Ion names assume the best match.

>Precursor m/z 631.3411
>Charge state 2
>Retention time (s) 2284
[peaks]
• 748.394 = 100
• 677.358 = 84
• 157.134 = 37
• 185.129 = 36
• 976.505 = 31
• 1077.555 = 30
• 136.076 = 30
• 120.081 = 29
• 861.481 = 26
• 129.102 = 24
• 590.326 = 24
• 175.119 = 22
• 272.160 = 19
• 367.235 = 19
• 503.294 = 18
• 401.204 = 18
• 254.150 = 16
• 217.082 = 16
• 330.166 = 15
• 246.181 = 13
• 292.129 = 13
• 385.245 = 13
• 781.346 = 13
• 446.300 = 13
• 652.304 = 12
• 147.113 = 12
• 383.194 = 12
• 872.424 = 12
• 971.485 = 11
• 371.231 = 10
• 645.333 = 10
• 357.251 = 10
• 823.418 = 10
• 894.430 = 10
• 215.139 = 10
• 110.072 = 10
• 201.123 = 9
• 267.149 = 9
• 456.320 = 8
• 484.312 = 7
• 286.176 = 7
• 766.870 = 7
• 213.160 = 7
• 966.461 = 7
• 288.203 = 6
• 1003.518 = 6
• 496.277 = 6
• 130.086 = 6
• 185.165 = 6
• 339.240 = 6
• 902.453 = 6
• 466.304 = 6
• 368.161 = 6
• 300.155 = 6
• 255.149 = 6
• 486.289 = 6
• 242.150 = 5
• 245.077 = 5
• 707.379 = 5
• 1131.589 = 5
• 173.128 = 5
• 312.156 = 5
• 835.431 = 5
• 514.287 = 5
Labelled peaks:
y1+	175.12
y5+	503.29
y6+	590.33
y7+	677.36
y8+	748.39
y9+	861.48
y10+	976.51
y11+	1077.56
b2+	185.13
b3+	286.18
b4+	401.20
b5+	514.29
b4-H2O+	383.19
b5-H2O+	496.28
a2+	157.13
a5+	486.29
internal-SL-CO	173.13
internal-SL	201.12
internal-LT	215.14
internal-TD	217.08
internal-LAS-H2O	254.15
internal-LAS	272.16
internal-DLA	300.16
internal-LTD-H2O	312.16
internal-LTD	330.17
Peptide matches:
1. ALTDLASSGSLAR (confident, 99%)
Monoisotopic mass: 1260.6674 Da | Share of listed intensity explained: 58% | Cleavages seen: 8 of 12 | Species: Homo sapiens | Neutral mass: 1260.668 Da | Residues the ladder does not order: A1-L2, G9-A12

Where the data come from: The origin of the sample is Homo sapiens. Tandem mass spectra were obtained by HCD.